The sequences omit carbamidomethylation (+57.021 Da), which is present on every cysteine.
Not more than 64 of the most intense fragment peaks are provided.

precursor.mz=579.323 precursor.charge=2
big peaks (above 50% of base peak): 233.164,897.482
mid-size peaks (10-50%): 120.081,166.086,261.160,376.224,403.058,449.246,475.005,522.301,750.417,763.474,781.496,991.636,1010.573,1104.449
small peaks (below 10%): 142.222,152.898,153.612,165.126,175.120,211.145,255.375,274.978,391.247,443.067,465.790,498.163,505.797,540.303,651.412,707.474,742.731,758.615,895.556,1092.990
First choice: FLFK(succ)SFIR
Chance of being right: 99%
Other contenders: none
Modified residues: succinylation on K4
Share of listed intensity explained: 59%
Bond coverage: 5 of 7
Protein's organism: Saccharomyces cerevisiae
Measured neutral mass: 1156.631 Da
What each peak is: F immonium = 120.08 | y(1) = 175.12 | a(2) = 233.16 | b(2) = 261.16 | y(6)++ = 449.25 | y(7)++ = 505.80 | y(4) = 522.30 | y(5) = 750.42 | y(6) = 897.48 | y(7) = 1010.57

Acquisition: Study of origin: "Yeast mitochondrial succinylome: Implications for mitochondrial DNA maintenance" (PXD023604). Material from Saccharomyces cerevisiae was analysed. Recorded for this sample: material: mitochondria (mitoplasts); genotype: wild type; extract: anti-succinyllysine enrichment. enzyme=trypsin. The peptide ions were fragmented by HCD; the mass spectrometer was LTQ Orbitrap Elite.